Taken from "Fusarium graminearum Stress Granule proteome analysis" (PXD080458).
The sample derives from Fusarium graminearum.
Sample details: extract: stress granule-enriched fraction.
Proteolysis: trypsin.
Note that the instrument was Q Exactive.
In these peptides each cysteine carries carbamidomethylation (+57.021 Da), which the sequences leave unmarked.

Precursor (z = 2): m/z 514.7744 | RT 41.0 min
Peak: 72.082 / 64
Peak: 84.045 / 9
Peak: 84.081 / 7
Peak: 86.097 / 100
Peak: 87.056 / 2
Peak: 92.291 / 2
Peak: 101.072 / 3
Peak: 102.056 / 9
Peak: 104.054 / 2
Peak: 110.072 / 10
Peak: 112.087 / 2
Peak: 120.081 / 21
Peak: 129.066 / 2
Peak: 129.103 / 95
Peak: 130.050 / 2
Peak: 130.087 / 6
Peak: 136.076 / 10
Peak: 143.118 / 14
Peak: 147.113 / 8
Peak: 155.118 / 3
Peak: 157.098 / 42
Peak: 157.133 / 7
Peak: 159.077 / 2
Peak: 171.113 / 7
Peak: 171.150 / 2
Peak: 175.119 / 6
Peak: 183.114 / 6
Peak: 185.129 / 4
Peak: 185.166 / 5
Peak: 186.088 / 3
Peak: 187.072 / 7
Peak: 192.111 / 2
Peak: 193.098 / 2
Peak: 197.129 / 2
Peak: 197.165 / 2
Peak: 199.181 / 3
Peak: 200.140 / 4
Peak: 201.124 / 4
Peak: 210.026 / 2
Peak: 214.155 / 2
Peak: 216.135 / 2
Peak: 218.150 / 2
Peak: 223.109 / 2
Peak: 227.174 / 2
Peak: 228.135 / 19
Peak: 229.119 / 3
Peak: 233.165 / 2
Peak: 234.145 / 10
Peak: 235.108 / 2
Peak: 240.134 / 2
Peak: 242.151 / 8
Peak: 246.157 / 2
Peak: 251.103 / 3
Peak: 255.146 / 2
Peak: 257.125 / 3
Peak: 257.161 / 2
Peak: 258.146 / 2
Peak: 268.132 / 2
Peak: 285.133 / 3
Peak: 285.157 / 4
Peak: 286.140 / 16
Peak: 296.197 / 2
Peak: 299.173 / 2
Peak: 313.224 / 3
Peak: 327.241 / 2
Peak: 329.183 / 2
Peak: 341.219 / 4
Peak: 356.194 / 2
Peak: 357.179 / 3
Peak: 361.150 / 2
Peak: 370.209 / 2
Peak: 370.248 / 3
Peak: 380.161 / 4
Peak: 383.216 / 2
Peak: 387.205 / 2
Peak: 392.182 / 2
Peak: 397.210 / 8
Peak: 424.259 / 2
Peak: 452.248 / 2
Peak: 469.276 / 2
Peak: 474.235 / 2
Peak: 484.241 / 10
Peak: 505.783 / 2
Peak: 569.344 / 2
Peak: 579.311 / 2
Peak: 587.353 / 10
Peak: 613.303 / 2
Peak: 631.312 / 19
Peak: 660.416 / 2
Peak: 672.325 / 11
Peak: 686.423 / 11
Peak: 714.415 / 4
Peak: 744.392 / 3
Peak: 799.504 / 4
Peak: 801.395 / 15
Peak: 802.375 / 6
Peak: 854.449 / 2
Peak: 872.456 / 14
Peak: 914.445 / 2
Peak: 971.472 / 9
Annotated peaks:
147.113 → y1
234.145 → y2
397.210 → y3
484.241 → y4
631.312 → y5
744.392 → y6
872.456 → y8
157.098 → b2
228.135 → b3
285.157 → b4
130.087 → y1-NH3
216.135 → y2-H2O
613.303 → y5-H2O
854.449 → y8-H2O
129.103 → a2
200.140 → a3
257.161 → a4
101.072 → int AG-CO
129.066 → int AG
143.118 → int VA-CO
171.113 → int VA
223.109 → int SY-CO
235.108 → int FS
242.151 → int AGI
251.103 → int SY
72.082 → imm V
84.081 → imm K-NH3
86.097 → imm L/I
120.081 → imm F
136.076 → imm Y
Shortlist:
  GVAGIFSYSK - secure
Modified residues: none
Molecular formula: C48H73N11O14
Calculated monoisotopic mass: 1027.5338 Da
Mass error: +0.4 ppm
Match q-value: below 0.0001
Residues the ladder does not order: G1-V2
Probably co-isolated: GGILVANALAK, charge 2, m/z 513.82; its peaks: y2 218.150, b4 341.219, y6 587.353, y7 686.423, y8 799.504